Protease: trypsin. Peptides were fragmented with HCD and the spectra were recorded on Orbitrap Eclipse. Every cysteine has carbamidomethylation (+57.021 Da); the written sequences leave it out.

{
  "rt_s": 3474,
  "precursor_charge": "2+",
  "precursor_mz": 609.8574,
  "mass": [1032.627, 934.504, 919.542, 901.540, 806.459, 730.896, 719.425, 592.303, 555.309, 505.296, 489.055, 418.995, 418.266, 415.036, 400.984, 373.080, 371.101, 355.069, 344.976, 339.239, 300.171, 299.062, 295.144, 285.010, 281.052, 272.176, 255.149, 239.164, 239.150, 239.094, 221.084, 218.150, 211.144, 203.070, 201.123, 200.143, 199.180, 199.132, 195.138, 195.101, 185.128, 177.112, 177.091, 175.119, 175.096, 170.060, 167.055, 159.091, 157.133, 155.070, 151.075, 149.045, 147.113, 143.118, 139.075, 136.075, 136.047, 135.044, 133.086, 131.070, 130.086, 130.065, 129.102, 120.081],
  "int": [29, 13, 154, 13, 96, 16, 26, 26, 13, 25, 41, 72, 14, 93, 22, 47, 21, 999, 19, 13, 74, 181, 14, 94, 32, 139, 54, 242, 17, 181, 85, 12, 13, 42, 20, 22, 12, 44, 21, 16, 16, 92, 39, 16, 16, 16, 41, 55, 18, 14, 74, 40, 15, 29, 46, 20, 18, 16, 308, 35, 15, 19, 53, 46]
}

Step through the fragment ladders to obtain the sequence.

The 2+ precursor ion, m/z 609.8574, has neutral mass 1217.700 Da.

The y ions, taken from the C-terminus, build up from water plus a proton (19.018):
y1 147.113: +128.095 = K
y2 218.150: +71.037 = A
y4 418.266: +200.116 = a gap consistent with L/I + S, or T + V
y5 505.296: +87.030 = S
y7 719.425: +214.129 = a gap consistent with L/I + T
y8 806.459: +87.034 = S
y9 919.542: +113.083 = L/I
y10 1032.627: +113.085 = L/I
MH+ - last y ion: 186.08 = W

So far the sequence reads WLLS[214.129]S[200.116]AK, with masses in place of the unread parts. I and L are not distinguished.

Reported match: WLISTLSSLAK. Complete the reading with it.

214.129: TL, 214.132 by calculation
200.116: SL, 200.116 by calculation
The peptide's calculated mass is 1217.702 Da.

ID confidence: 0.99
Marked peaks:
129.102	y1-H2O+
130.086	y1-NH3+
147.113	y1+
159.091	imm W
201.123	y2-NH3+
218.150	y2+
272.176	a2+
300.171	b2+
418.266	y4+
505.296	y5+
719.425	y7+
806.459	y8+
901.540	y9-H2O+
919.542	y9+
1032.627	y10+